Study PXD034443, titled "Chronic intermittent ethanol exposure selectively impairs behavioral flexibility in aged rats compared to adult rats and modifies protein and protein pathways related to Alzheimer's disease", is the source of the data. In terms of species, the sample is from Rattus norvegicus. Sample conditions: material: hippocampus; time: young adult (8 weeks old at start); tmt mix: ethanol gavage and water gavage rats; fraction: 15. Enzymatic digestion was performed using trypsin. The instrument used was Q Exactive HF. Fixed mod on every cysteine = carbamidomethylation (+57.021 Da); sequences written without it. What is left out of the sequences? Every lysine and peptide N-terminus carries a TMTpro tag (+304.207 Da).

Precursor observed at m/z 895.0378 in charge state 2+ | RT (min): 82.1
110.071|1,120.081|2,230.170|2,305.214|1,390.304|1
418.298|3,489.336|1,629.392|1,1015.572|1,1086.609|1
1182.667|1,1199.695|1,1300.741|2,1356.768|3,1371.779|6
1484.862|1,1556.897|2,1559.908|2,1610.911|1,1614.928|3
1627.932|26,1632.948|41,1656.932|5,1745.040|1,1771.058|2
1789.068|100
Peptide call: IATLASGLEVGK, carrying a sodium ion in place of a proton (+21.982 Da) at an undetermined site, low, 40%
Assigned peaks: {"1015.572": "y7", "1086.609": "y8", "1199.695": "y9", "1300.741": "y10", "1371.779": "y11", "418.298": "b1", "489.336": "b2", "1182.667": "b9", "390.304": "a1", "1789.068": "precursor", "305.214": "tag ion"}